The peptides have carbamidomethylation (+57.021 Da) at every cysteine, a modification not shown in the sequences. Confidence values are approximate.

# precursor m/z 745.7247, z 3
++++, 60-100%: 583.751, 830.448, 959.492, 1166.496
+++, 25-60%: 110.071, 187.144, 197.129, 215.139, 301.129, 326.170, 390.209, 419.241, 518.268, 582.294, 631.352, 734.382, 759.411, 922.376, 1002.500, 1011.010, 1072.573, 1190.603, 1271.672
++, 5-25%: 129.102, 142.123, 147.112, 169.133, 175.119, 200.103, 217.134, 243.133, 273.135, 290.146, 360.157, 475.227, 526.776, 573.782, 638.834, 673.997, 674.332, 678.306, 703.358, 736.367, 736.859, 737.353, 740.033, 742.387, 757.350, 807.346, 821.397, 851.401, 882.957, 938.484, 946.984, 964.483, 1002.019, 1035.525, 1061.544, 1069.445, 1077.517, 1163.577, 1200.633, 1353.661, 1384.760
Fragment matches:
110.07 imm H
175.12 y(1)+
187.14 a(2)+
197.13 b(2)-H2O+
200.10 int AQ
215.14 b(2)+
243.13 int LE
326.17 b(3)-NH3+
390.21 y(3)+
518.27 y(4)+
573.78 b(10)-NH3++
582.29 b(10)++
631.35 y(5)+
638.83 b(11)++
703.36 b(12)++
742.39 y(6)-NH3+
759.41 y(6)+
830.45 y(7)+
851.40 b(7)+
946.98 y(16)++
959.49 y(8)+
964.48 b(8)+
1002.50 y(17)-NH3++
1011.01 y(17)++
1035.53 b(9)+
1061.54 y(18)++
1072.57 y(9)+
1163.58 b(10)+
1200.63 y(10)+
1271.67 y(11)+
1384.76 y(12)+
First choice: LTQENQHIAQLEAQLQSQR
Chance of being right: 0.99
Mods: none | Mass error: +5.3 ppm | Share of listed intensity explained: 58% | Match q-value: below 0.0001 | Neutral mass: 2234.152 Da
Apparently also in the isolation window: HYLDDIPSNAAFK (2+, m/z 745.87): y(1)+ 147.11, b(2)+ 301.13, y(7)+ 734.38, b(6)+ 757.35, y(10)+ 1077.52, y(11)+ 1190.60, y(12)+ 1353.66

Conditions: Source organism: Scophthalmus maximus. Proteins were digested with trypsin. MS2 spectra: HCD, acquired on Q Exactive HF.